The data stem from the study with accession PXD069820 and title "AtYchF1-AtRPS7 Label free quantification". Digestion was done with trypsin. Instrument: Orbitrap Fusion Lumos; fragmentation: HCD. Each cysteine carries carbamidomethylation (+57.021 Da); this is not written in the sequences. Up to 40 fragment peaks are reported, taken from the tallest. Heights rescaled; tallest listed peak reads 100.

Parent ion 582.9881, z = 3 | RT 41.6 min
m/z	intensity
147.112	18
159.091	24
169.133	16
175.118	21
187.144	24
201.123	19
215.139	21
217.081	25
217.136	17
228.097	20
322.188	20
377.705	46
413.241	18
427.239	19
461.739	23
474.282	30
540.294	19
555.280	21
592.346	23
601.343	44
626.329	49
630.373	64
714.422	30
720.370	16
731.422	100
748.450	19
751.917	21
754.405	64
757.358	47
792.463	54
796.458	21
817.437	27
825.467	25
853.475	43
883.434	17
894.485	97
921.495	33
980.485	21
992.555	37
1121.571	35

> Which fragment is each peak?
imm. W (159.091), y1 (175.118), b3++ (201.123), a2 (217.136), b6++ (377.705), b7++ (427.239), y3 (474.282), y5 (630.373), y6 (731.422), y12++ (751.917), b6 (754.405), y13++ (817.437), b7 (853.475), y7 (894.485)

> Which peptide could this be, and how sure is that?
IMRPQQVYTGVWLR
Posterior probability: 99%

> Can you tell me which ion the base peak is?
m/z 731.422 represents y6, namely the last 6 residues (TGVWLR), charge 1+.

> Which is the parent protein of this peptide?
Citrate synthase 3, peroxisomal (CSY3, Q9SJH7), residues 458 to 471; it is shared, with other genes numbering 2.